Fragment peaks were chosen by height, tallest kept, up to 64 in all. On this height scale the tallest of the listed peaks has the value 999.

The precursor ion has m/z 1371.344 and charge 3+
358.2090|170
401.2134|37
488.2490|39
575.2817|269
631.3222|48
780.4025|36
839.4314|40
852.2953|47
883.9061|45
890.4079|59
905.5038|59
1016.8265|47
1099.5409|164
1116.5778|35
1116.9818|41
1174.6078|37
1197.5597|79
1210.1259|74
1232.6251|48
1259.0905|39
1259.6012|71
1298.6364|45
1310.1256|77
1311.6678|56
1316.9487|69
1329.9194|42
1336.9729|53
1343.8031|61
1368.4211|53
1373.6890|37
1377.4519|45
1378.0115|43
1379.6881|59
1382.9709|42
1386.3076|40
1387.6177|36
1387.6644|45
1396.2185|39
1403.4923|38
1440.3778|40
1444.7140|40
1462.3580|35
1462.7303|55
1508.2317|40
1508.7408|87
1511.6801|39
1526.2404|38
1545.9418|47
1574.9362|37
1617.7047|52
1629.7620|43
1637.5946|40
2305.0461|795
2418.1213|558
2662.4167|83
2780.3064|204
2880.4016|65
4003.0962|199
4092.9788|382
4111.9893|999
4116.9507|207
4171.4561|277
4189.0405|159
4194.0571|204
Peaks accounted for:
y3	358.2090
y5	631.3222
y9	1099.5409
y21	2305.0461
y22	2418.1213
y23++	1259.0905
y26	2880.4016
y36+++	1298.6364
b6	575.2817
b12	1232.6251
prec	4111.9893
y23++ 13C	1259.6012
Matches:
1. SMAALTPYAQVVVYTVLPSGEAVADSMNFPIEEC(+57.02)LPNK | 0.60
2. something else | 0.40
Precursor neutral mass: 4111.010 Da

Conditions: Proteins were subjected to digestion with trypsin. These spectra were measured on timsTOF Pro.